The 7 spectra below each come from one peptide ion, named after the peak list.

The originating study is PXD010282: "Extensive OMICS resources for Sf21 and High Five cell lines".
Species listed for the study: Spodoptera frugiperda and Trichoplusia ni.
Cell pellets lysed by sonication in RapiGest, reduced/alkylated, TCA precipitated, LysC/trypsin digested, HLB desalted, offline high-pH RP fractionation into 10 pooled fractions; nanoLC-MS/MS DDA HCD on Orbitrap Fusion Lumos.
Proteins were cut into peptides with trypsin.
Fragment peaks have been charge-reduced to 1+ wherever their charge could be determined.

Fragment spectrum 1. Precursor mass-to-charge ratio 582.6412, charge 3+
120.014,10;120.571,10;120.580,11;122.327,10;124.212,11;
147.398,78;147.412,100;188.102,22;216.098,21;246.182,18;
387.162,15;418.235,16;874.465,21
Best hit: NTMLIDALNTQIGDVK (strong, 90%)
Explained intensity: 29%
Cleavages seen: 4 of 15
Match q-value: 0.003
Ion assignments: [(188.10, "a2"), (216.10, "b2"), (246.18, "y2"), (418.24, "y4"), (874.47, "y8")]

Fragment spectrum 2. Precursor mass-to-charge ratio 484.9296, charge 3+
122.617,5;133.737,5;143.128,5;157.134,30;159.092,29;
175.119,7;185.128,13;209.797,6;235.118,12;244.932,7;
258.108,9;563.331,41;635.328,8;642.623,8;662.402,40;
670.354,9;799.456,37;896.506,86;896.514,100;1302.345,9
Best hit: LAADWPHVFGLAR (very strong, 99%)
Explained intensity: 70%
Cleavages seen: 7 of 12
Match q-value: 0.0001
Ion assignments: [(157.13, "a2"), (159.09, "immonium W"), (175.12, "y1"), (185.13, "b2"), (235.12, "PH internal"), (258.11, "AAD internal"), (563.33, "y5"), (662.40, "y6"), (670.35, "y12++"), (799.46, "y7"), (896.51, "y8")]

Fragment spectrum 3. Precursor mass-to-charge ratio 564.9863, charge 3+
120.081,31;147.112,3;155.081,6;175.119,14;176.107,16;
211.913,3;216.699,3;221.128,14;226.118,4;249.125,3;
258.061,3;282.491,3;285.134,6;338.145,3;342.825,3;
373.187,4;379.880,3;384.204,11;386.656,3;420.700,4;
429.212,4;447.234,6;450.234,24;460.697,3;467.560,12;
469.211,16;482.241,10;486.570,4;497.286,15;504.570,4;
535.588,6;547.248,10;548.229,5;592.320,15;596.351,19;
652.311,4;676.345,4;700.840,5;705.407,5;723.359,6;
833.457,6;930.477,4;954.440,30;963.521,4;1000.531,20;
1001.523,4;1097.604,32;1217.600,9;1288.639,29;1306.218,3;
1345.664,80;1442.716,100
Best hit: HFVIVPPEATWGVLK (strong, 90%)
Explained intensity: 21%
Cleavages seen: 6 of 14
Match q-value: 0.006
Ion assignments: [(120.08, "immonium F"), (147.11, "y1"), (285.13, "b2"), (384.20, "b3"), (497.29, "b4"), (596.35, "b5"), (1000.53, "y9"), (1097.60, "y10")]

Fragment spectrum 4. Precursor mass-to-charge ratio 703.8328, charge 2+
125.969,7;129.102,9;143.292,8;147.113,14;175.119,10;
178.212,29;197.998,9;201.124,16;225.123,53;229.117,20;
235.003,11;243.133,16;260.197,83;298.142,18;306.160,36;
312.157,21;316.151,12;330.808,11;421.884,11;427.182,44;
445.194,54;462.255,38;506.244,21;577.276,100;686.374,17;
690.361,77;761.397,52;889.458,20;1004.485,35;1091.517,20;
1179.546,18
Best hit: LDSSDQALAAEMR (very strong, 99%)
Explained intensity: 49%
Cleavages seen: 10 of 12
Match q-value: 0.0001
Ion assignments: [(175.12, "y1"), (201.12, "a2"), (229.12, "b2"), (298.14, "b3-H2O"), (306.16, "y2"), (316.15, "b3"), (506.24, "y4"), (577.28, "y5"), (690.36, "y6"), (761.40, "y7"), (889.46, "y8"), (1004.49, "y9"), (1091.52, "y10")]

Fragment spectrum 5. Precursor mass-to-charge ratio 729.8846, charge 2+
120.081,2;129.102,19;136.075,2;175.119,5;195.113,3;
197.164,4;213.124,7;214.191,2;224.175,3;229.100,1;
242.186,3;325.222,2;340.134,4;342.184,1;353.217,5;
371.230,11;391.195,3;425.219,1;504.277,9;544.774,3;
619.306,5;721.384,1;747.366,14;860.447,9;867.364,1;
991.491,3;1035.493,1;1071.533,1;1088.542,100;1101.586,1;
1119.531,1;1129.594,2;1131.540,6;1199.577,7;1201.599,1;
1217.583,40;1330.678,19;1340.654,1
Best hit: KIEPMIQDISER (very strong, 99%)
Explained intensity: 80%
Cleavages seen: 10 of 11
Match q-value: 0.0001
Ion assignments: [(175.12, "y1"), (214.19, "a2"), (224.18, "b2-H2O"), (229.10, "PM internal"), (242.19, "b2"), (342.18, "PMI internal"), (353.22, "b3-H2O"), (371.23, "b3"), (391.20, "y3"), (504.28, "y4"), (544.77, "y9++"), (619.31, "y5"), (747.37, "y6"), (860.45, "y7"), (991.49, "y8"), (1088.54, "y9"), (1199.58, "y10-H2O"), (1217.58, "y10"), (1330.68, "y11")]

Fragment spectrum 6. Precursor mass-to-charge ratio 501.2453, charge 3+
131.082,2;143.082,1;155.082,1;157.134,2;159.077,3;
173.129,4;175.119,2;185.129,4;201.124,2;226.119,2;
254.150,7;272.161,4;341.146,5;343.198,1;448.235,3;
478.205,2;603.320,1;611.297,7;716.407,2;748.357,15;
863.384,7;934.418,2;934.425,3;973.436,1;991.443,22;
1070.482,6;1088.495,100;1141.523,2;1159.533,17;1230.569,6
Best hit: ASLAAPGADHYC[+57.0215]LR (very strong, 99%)
Explained intensity: 98%
Cleavages seen: 11 of 13
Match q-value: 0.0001
Ion assignments: [(131.08, "a2"), (143.08, "AA internal"), (155.08, "PG internal"), (157.13, "LA-CO internal"), (159.08, "b2"), (173.13, "SL-CO internal"), (175.12, "y1"), (185.13, "LA internal"), (201.12, "SL internal"), (226.12, "APG internal"), (254.15, "b3-H2O"), (272.16, "b3"), (341.15, "PGAD internal"), (343.20, "b4"), (448.24, "y3"), (478.21, "PGADH internal"), (611.30, "y4"), (748.36, "y5"), (863.38, "y6"), (934.42, "y7"), (973.44, "y8-H2O"), (991.44, "y8"), (1070.48, "y9-H2O"), (1088.50, "y9"), (1141.52, "y10-H2O"), (1159.53, "y10"), (1230.57, "y11")]

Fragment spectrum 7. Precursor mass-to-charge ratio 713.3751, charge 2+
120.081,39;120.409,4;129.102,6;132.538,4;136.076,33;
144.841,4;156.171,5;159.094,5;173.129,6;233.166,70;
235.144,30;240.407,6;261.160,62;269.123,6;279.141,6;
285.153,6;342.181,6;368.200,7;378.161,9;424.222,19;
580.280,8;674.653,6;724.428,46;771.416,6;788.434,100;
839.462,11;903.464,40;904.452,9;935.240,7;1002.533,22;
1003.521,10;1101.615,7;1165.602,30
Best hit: LFYVDPANM[+15.9949]VLK (strong, 90%)
Explained intensity: 69%
Cleavages seen: 4 of 11
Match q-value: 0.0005
Ion assignments: [(120.08, "immonium F"), (129.10, "y1-H2O"), (136.08, "immonium Y"), (233.17, "a2"), (261.16, "b2"), (424.22, "b3"), (771.42, "y7-NH3"), (788.43, "y7"), (839.46, "y8-CH4SO"), (903.46, "y8"), (1002.53, "y9"), (1165.60, "y10")]